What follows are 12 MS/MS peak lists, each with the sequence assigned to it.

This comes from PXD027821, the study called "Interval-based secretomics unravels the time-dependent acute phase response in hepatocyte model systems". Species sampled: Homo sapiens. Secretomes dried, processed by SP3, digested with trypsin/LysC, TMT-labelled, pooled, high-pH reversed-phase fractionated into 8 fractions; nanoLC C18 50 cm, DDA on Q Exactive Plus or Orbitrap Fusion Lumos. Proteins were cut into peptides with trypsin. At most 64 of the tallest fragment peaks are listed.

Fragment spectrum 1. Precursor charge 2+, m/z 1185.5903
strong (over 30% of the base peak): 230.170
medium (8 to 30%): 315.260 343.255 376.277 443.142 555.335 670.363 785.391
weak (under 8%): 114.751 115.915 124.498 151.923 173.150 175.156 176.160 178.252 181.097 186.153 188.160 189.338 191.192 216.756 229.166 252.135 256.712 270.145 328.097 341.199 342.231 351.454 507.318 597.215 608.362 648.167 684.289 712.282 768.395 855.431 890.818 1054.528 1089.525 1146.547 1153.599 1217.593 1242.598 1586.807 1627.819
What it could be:
* (tmt)-LPDDDPTAVAGSFSC(cam)TMK(tmt) (99%)
Cleavages seen: 13 of 17
Protein match: Coatomer subunit gamma-2 (COPG2, Q9UBF2)
Position in protein: 709-726
Identified fragments: 230.170 is intact tag, 252.135 is internal PTA-H2O, 270.145 is internal PTA, 315.260 is a1, 343.255 is b1, 376.277 is y1, 443.142 is internal PDDD, 507.318 is y2, 555.335 is b3, 608.362 is y3, 670.363 is b4, 768.395 is y4, 785.391 is b5, 855.431 is y5, 1054.528 is b8, 1089.525 is y7, 1146.547 is y8, 1153.599 is b9, 1217.593 is y9

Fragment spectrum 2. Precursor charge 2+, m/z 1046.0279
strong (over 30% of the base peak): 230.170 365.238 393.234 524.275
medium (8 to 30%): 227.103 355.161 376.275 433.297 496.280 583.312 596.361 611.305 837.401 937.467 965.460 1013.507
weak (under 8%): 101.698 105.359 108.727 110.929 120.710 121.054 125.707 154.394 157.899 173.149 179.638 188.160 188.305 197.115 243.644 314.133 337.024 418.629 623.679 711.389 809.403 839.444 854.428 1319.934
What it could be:
* (tmt)-YMSPEQISSQDYGK(tmt) (99%)
Cleavages seen: 11 of 13
Protein match: Interferon-induced, double-stranded RNA-activated protein kinase (EIF2AK2, P19525)
Position in protein: 454-467
Identified fragments: 227.103 is internal PE, 230.170 is intact tag, 314.133 is internal SPE, 355.161 is internal PEQ, 365.238 is a1, 376.275 is y1, 393.234 is b1, 433.297 is y2, 496.280 is a2, 524.275 is b2, 583.312 is a3, 596.361 is y3, 611.305 is b3, 711.389 is y4, 809.403 is a5, 837.401 is b5, 839.444 is y5, 937.467 is a6, 965.460 is b6, 1013.507 is y7

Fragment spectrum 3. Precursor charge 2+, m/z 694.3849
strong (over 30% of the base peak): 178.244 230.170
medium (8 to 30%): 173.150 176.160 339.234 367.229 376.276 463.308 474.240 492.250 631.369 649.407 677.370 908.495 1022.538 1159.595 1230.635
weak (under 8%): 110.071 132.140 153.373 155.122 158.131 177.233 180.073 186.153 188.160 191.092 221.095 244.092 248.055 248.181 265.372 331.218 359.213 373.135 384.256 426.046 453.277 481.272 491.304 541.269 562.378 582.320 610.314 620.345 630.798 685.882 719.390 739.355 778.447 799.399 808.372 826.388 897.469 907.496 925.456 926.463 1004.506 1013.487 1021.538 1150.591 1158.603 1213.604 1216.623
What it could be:
* (tmt)-HNEESVSK(tmt) (99%)
Cleavages seen: 7 of 7
Protein match: Early endosome antigen 1 (EEA1, Q15075)
Position in protein: 325-332
Identified fragments: 110.071 is imm. H, 230.170 is intact tag, 339.234 is a1, 367.229 is b1, 373.135 is internal NEE, 376.276 is y1, 453.277 is a2, 463.308 is y2, 481.272 is b2, 562.378 is y3, 582.320 is a3, 610.314 is b3, 649.407 is y4, 739.355 is b4, 778.447 is y5, 808.372 is b5-H2O, 826.388 is b5, 907.496 is y6, 925.456 is b6, 1004.506 is y7-NH3, 1021.538 is y7

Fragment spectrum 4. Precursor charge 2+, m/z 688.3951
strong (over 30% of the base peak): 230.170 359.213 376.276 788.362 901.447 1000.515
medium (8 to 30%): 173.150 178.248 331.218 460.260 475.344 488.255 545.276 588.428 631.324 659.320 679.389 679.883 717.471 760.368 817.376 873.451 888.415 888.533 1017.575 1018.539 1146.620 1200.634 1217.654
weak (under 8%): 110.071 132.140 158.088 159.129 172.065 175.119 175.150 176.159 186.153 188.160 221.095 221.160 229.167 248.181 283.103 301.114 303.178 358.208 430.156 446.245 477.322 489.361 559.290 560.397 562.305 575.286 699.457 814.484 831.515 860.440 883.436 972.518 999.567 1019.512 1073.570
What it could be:
* (tmt)-EEGNELVK(tmt) (99%)
Cleavages seen: 7 of 7
Protein match: Mitochondrial import receptor subunit TOM34 (TOMM34, Q15785)
Position in protein: 198-205
Identified fragments: 230.170 is intact tag, 283.103 is internal EGN-H2O, 301.114 is internal EGN, 331.218 is a1, 359.213 is b1, 376.276 is y1, 430.156 is internal EGNE, 460.260 is a2, 475.344 is y2, 488.255 is b2, 545.276 is b3, 588.428 is y3, 631.324 is a4, 659.320 is b4, 679.389 is precursor-H2O^2, 679.883 is precursor-NH3^2, 699.457 is y4-H2O, 717.471 is y4, 760.368 is a5, 788.362 is b5, 814.484 is y5-NH3, 831.515 is y5, 873.451 is a6, 883.436 is b6-H2O, 888.533 is y6, 901.447 is b6, 972.518 is a7, 999.567 is y7-H2O, 1000.515 is b7, 1017.575 is y7

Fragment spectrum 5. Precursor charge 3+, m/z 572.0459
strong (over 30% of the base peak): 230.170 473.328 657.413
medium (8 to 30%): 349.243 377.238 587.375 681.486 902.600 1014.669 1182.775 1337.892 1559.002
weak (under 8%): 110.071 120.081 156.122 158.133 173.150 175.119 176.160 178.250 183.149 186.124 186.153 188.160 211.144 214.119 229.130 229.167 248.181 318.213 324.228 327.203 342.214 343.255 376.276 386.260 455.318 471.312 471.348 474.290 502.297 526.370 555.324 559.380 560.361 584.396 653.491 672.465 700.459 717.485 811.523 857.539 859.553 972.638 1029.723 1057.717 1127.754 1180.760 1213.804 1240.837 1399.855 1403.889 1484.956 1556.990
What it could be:
* (tmt)-FPLLK(tmt)PSPK(tmt) (99%)
Cleavages seen: 8 of 8
Protein match: Isoleucine--tRNA ligase, mitochondrial (IARS2, Q9NSE4)
Position in protein: 273-281
Identified fragments: 120.081 is imm. F, 183.149 is internal PL-CO, 211.144 is internal PL, 230.170 is intact tag, 324.228 is internal PLL, 349.243 is a1, 376.276 is y1, 377.238 is b1, 455.318 is y2-H2O, 471.348 is internal LK(tmt), 473.328 is y2, 474.290 is b2, 559.380 is a3, 560.361 is y3, 587.375 is b3, 657.413 is y4, 672.465 is a4, 681.486 is internal PLLK(tmt), 700.459 is b4, 1014.669 is y5, 1029.723 is a5, 1057.717 is b5, 1127.754 is y6, 1240.837 is y7, 1337.892 is y8

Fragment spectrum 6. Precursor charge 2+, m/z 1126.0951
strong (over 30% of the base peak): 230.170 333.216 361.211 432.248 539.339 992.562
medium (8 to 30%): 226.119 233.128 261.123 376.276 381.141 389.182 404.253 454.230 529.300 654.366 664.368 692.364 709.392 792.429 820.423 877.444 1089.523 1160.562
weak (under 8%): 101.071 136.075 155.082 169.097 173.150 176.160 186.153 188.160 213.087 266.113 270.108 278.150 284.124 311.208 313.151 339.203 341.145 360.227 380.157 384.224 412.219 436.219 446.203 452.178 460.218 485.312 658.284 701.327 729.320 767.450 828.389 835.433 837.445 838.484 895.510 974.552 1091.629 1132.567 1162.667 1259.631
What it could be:
* (tmt)-MAPYQGPDAVPGALDYK(tmt) (99%)
Cleavages seen: 15 of 16
Protein match: Alpha-actinin-4 (ACTN4, O43707)
Position in protein: 883-899
Identified fragments: 101.071 is imm. Q, 136.075 is imm. Y, 155.082 is internal GP, 169.097 is internal AP, 213.087 is internal PD, 226.119 is internal PGA, 230.170 is intact tag, 233.128 is internal PY-CO, 261.123 is internal PY, 270.108 is internal GPD, 284.124 is internal PDA, 333.216 is a1, 339.203 is internal PGAL, 341.145 is internal GPDA, 361.211 is b1, 376.276 is y1, 389.182 is internal PYQ, 404.253 is a2, 432.248 is b2, 446.203 is internal PYQG, 454.230 is internal PGALD, 460.218 is internal APYQ, 529.300 is b3, 539.339 is y2, 654.366 is y3, 658.284 is internal PYQGPD, 664.368 is a4, 692.364 is b4, 767.450 is y4, 792.429 is a5, 820.423 is b5, 838.484 is y5, 877.444 is b6, 895.510 is y6, 974.552 is y7-H2O, 992.562 is y7, 1089.523 is b8, 1091.629 is y8, 1132.567 is a9, 1160.562 is b9, 1162.667 is y9, 1259.631 is b10

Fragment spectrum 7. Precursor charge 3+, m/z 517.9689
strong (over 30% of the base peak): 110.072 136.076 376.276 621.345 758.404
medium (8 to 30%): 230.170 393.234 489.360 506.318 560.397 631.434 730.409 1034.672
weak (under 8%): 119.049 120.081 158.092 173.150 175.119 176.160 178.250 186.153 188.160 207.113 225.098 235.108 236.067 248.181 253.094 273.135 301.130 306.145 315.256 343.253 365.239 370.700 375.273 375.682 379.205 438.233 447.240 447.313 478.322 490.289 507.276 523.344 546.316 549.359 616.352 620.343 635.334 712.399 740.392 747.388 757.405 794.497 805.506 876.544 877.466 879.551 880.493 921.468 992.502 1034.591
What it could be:
* (tmt)-YIDHYAAIK(tmt) (99%)
Cleavages seen: 8 of 8
Protein match: F-box only protein 3 (FBXO3, Q9UK99)
Position in protein: 89-97
Identified fragments: 110.072 is imm. H, 136.076 is imm. Y, 207.113 is internal YA-CO, 225.098 is internal DH-CO, 230.170 is intact tag, 235.108 is internal YA, 253.094 is internal DH, 273.135 is internal HY-CO, 301.130 is internal HY, 306.145 is internal YAA, 365.239 is a1, 370.700 is b4-H2O^2, 376.276 is y1, 393.234 is b1, 478.322 is a2, 489.360 is y2, 506.318 is b2, 560.397 is y3, 621.345 is b3, 631.434 is y4, 730.409 is a4, 740.392 is b4-H2O, 758.404 is b4, 794.497 is y5, 921.468 is b5, 992.502 is b6

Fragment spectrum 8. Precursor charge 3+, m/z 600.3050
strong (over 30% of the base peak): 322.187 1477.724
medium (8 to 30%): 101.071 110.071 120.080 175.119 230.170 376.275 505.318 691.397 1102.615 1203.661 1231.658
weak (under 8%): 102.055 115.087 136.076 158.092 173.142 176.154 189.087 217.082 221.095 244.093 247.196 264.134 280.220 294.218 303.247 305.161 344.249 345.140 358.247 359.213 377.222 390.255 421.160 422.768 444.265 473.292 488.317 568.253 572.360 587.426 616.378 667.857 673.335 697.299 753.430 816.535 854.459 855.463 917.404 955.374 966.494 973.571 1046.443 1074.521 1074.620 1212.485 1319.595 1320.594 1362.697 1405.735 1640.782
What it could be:
* (tmt)-K(tmt)QEEEEMDFR (99%)
Cleavages seen: 9 of 9
Protein match: RAC-alpha serine/threonine-protein kinase (AKT1, P31749)
Position in protein: 112-121
Identified fragments: 101.071 is imm. Q, 102.055 is imm. E, 120.080 is imm. F, 158.092 is y1-NH3, 175.119 is y1, 230.170 is intact tag, 294.218 is b1^2, 305.161 is y2-NH3, 322.187 is y2, 358.247 is b2^2, 422.768 is b3^2, 568.253 is y4, 587.426 is b1, 673.335 is b7-NH3^2, 697.299 is y5, 816.535 is a3, 955.374 is y7, 973.571 is b4, 1074.620 is a5, 1102.615 is b5, 1203.661 is a6, 1212.485 is y9, 1231.658 is b6, 1362.697 is b7, 1477.724 is b8

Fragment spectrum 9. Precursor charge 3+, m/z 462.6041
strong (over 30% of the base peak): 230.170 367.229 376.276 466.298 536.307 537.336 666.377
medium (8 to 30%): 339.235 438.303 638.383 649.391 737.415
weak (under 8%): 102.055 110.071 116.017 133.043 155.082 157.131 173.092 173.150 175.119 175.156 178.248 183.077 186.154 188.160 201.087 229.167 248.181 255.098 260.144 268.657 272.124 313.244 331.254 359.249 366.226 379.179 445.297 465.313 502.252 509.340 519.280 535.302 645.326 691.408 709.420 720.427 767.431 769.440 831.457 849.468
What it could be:
* (tmt)-HVAEAIC(cam)K(tmt) (99%)
Cleavages seen: 7 of 7
Protein match: Apolipoprotein B-100 (APOB, P04114)
Position in protein: 255-262
Identified fragments: 102.055 is imm. E, 110.071 is imm. H, 133.043 is imm. C(cam), 173.092 is internal AE-CO, 183.077 is internal AE-H2O, 201.087 is internal AE, 230.170 is intact tag, 260.144 is y2-NH3^2, 268.657 is y2^2, 272.124 is internal AEA, 339.235 is a1, 359.249 is y1-NH3, 367.229 is b1, 376.276 is y1, 438.303 is a2, 466.298 is b2, 509.340 is a3, 519.280 is y2-NH3, 536.307 is y2, 537.336 is b3, 638.383 is a4, 649.391 is y3, 666.377 is b4, 709.420 is a5, 720.427 is y4, 737.415 is b5, 831.457 is y5-H2O, 849.468 is y5

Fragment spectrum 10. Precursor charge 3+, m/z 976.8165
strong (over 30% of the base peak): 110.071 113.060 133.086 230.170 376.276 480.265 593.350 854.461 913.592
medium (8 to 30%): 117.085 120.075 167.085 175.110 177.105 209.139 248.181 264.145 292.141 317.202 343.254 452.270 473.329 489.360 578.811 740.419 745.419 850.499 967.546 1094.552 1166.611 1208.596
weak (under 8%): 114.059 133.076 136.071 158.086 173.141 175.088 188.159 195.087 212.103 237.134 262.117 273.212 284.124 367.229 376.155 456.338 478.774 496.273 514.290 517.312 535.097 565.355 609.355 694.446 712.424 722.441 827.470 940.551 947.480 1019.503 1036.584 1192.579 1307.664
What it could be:
* (tmt)-SYLFNIM(ox)DTPGHVNFSDEVTAGLR (99%)
Cleavages seen: 12 of 23
Protein match: 116 kDa U5 small nuclear ribonucleoprotein component (EFTUD2, Q15029)
Position in protein: 197-220
Identified fragments: 110.071 is imm. H, 230.170 is intact tag, 292.141 is internal PGH, 317.202 is b1, 376.155 is internal IM(ox)D, 452.270 is a2, 480.265 is b2, 517.312 is y5, 565.355 is a3, 593.350 is b3, 712.424 is a4, 740.419 is b4, 745.419 is y7, 854.461 is b5, 947.480 is y9, 967.546 is b6, 1094.552 is y10, 1208.596 is y11, 1307.664 is y12

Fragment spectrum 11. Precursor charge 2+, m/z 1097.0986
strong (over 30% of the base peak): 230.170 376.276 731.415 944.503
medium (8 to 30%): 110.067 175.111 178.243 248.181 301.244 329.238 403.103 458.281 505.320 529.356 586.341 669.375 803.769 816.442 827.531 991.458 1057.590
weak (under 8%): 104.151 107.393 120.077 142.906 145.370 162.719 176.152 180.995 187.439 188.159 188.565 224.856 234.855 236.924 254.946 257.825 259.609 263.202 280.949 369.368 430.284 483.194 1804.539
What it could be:
* (tmt)-VEQM(ox)FQILLDPEEK(tmt) (90%)
Cleavages seen: 6 of 13
Protein match: Protein unc-45 homolog A (UNC45A, Q9H3U1)
Position in protein: 153-166
Identified fragments: 230.170 is intact tag, 301.244 is a1, 329.238 is b1, 376.276 is y1, 430.284 is a2, 458.281 is b2, 505.320 is y2, 586.341 is b3, 669.375 is b4-CH4SO, 731.415 is y4, 816.442 is b5-CH4SO, 944.503 is b6-CH4SO, 1057.590 is b7-CH4SO

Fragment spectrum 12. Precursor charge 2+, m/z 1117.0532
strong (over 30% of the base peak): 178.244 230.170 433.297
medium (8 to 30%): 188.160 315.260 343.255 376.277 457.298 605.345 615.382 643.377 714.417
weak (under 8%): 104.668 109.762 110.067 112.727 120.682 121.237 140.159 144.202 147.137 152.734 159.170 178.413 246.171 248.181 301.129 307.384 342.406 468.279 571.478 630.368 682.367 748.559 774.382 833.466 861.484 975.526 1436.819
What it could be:
* (tmt)-LNWAFNM(ox)YDLDGDGK(tmt) (99%)
Cleavages seen: 9 of 14
Protein match: Visinin-like protein 1 (VSNL1, P62760)
Position in protein: 101-115
Identified fragments: 230.170 is intact tag, 315.260 is a1, 343.255 is b1, 376.277 is y1, 433.297 is y2, 457.298 is b2, 605.345 is y4, 615.382 is a3, 643.377 is b3, 714.417 is b4, 861.484 is b5, 975.526 is b6